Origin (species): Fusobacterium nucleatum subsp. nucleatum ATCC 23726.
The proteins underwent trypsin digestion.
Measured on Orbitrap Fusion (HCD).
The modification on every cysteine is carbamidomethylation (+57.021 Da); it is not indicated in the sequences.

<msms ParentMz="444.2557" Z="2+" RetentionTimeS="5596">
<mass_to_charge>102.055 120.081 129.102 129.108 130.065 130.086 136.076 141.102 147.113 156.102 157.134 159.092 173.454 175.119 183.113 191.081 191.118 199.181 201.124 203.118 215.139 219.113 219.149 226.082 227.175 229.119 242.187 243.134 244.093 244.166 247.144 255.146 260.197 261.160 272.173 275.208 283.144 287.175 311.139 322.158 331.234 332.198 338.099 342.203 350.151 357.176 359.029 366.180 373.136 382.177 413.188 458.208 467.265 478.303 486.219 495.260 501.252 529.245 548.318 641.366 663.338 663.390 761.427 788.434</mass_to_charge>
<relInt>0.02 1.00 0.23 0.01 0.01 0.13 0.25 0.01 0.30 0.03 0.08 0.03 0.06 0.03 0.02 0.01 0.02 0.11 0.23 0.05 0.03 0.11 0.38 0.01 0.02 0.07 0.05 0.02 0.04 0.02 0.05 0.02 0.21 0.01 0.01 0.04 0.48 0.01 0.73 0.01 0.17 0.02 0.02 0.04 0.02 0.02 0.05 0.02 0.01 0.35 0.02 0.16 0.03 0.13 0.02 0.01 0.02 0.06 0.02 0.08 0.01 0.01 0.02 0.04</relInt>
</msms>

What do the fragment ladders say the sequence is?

Converting the precursor at m/z 444.2557 (2+) to neutral mass gives 886.497 Da.

For the y series, read from the C-terminus and start from water plus a proton (19.018):
y1 147.113: +128.095 = K
y2 260.197: +113.084 = L/I
y3 331.234: +71.037 = A
y4 478.303: +147.069 = F
y5 641.366: +163.063 = Y
y6 788.434: +147.068 = F
The gap from the last y ion to the whole peptide (MH+) is 99.07, which corresponds to V

With a calculated mass of 886.495 Da, VFYFAIK is the matched peptide. Caveat: nothing in these steps tells L from I.

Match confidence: 0.99
Fragment ions:
y(1) 147.113
y(2) 260.197
y(3) 331.234
y(4) 478.303
y(5) 641.366
y(6) 788.434
b(2) 247.144
y(1)-H2O 129.102
y(1)-NH3 130.086
y(2)-H2O 242.187
a(2) 219.149
int(FA-CO) 191.118
int(FA) 219.113
int(FY-CO) 283.144
int(FY) 311.139
int(FAI) 332.198
int(YFA) 382.177
int(FYF) 458.208
int(YFAI) 495.260
int(FYFA) 529.245
immonium F 120.081
immonium Y 136.076